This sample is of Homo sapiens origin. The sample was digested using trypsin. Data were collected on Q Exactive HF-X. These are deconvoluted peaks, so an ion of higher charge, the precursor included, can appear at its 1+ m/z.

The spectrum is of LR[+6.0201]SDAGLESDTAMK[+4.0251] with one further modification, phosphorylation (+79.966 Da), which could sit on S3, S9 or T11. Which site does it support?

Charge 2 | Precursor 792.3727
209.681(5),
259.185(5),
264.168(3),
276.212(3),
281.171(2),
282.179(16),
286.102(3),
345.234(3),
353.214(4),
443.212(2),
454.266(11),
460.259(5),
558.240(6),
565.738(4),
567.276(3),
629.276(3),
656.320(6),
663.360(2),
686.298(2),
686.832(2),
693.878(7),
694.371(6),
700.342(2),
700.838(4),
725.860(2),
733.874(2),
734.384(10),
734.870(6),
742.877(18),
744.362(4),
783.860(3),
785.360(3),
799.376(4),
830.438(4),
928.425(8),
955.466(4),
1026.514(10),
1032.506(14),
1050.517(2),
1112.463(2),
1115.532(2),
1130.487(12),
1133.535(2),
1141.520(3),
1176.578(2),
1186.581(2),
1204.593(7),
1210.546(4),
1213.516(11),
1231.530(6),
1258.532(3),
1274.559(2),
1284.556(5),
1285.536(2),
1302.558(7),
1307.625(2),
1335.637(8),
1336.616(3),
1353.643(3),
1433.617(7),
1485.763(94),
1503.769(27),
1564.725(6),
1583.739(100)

The evidence from b4+ at 558.240, b8+ at 928.425 and y10+ at 1026.514 fits S3 and not S9. There is a fit between y4+ at 454.266, y10+ at 1026.514 and b10+ at 1130.487 and S3, and none between y4+ at 454.266, y10+ at 1026.514 and b10+ at 1130.487 and T11. S3 is the modified position, so the peptide reads LR[+6.0201]S[+79.9663]DAGLESDTAMK[+4.0251].

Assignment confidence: 0.99
Annotated peaks: 282.179 (y2+), 353.214 (y3+), 454.266 (y4+), 656.320 (y6+), 785.360 (y7+), 955.466 (y9+), 1026.514 (y10+), 1141.520 (y11+), 276.212 (b2+), 443.212 (b3+), 558.240 (b4+), 629.276 (b5+), 686.298 (b6+), 799.376 (b7+), 928.425 (b8+), 1130.487 (b10+), 565.738 (b10++), 1231.530 (b11+), 1302.558 (b12+), 1433.617 (b13+), 264.168 (y2-H2O+), 1210.546 (y12-H3PO4+), 686.832 (y13-H3PO4++), 259.185 (b2-NH3+), 345.234 (b3-H3PO4+), 460.259 (b4-H3PO4+), 830.438 (b8-H3PO4+), 1032.506 (b10-H3PO4+), 1112.463 (b10-H2O+), 1133.535 (b11-H3PO4+), 1213.516 (b11-H2O+), 567.276 (b11-H3PO4++), 1204.593 (b12-H3PO4+), 1284.556 (b12-H2O+), 1285.536 (b12-NH3+), 1335.637 (b13-H3PO4+), 783.860 (prec-NH3++), 1583.739 (prec+)